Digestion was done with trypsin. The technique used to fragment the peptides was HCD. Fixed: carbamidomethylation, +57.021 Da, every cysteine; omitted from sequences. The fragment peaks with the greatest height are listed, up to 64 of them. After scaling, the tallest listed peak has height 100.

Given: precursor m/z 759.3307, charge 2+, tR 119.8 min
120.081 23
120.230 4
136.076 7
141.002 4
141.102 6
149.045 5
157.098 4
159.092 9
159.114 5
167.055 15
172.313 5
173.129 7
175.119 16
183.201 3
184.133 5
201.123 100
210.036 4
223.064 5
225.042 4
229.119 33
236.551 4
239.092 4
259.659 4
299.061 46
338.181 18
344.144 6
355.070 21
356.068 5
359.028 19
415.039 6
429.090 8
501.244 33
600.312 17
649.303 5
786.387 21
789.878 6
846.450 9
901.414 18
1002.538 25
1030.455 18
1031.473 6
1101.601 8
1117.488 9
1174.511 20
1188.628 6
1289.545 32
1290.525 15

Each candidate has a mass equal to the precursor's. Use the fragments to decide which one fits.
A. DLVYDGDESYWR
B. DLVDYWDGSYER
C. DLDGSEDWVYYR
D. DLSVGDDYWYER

C, sequence DLDGSEDWVYYR. Matching b and y ions: 3 for A, 3 for B, 12 for C and 3 for D.

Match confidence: firm, 99%
Annotation: 201.123 is a2, 229.119 is b2, 501.244 is y3, 1289.545 is y10, 786.387 is y5, 1174.511 is y9, 901.414 is y6, 338.181 is y2, 1030.455 is y7, 600.312 is y4, 175.119 is y1, 159.092 is immonium W, 1117.488 is y8, 136.076 is immonium Y, 344.144 is b3